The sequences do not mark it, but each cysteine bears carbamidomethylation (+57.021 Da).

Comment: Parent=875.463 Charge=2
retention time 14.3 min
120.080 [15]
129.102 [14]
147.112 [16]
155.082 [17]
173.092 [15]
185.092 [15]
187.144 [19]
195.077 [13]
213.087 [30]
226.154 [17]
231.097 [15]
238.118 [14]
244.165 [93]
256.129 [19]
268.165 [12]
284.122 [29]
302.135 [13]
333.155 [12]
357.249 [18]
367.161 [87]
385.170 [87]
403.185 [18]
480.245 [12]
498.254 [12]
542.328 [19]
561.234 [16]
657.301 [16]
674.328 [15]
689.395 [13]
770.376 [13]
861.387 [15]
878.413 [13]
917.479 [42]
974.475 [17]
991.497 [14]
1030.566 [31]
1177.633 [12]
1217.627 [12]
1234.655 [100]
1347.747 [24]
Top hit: ETATIGFINNFGQIPK
Match confidence: 0.99
PTMs: none | Elemental formula: C80H124N20O24 | Measured neutral mass: 1748.911 Da | Residues whose order the peaks leave open: E1-T2, G12-Q13
Peak annotations: y11 1234.655; y2 244.165; b4-H2O 385.170; y8 917.479; y9 1030.566; b2-H2O 213.087; b3-H2O 284.122; y12 1347.747; y5 542.328; y3 357.249; b4 403.185; y2-H2O 226.154; int TA-H2O 155.082; y1 147.112; int TA 173.092; b2 231.097; immonium F 120.080; y1-H2O 129.102; y6 689.395; b3 302.135; b5-H2O 498.254; y10 1177.633; int FGQ 333.155; y11-NH3 1217.627

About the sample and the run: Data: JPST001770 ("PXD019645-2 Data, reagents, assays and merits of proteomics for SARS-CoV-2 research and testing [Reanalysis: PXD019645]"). Protease for the digest: trypsin. The instrument used was Orbitrap Fusion Lumos.